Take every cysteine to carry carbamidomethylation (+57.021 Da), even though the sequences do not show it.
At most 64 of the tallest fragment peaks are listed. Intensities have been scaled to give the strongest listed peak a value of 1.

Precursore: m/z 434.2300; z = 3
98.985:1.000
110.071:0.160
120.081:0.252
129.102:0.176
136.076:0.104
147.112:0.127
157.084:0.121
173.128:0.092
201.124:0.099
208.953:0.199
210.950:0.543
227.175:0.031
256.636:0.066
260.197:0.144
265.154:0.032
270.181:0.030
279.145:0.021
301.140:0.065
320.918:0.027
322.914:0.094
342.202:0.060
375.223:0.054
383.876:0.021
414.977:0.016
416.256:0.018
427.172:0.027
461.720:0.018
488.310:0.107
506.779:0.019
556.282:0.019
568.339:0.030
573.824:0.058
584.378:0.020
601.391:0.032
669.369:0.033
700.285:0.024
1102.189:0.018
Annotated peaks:
ion	m/z
y1-H2O	129.102
Imm-H	110.071
y2	260.197
y1	147.112
y4	488.310
y3	375.223
y5	601.391
b4	427.172
b6	700.285
Sequence: GMHTLCLLDIK
Certainty: near certain
Molecular formula: C56H97N15O16S2
Calculated monoisotopic mass: 1299.6679 Da
Intensity explained: 22%
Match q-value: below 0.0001
Precursor neutral mass: 1299.668 Da

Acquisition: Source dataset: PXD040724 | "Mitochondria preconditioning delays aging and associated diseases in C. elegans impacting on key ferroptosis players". This sample is of Caenorhabditis elegans origin. Sample details: material: whole worms; extract: tryptic digest of worm lysate. Proteolysis was carried out with trypsin. Data acquired on Q Exactive.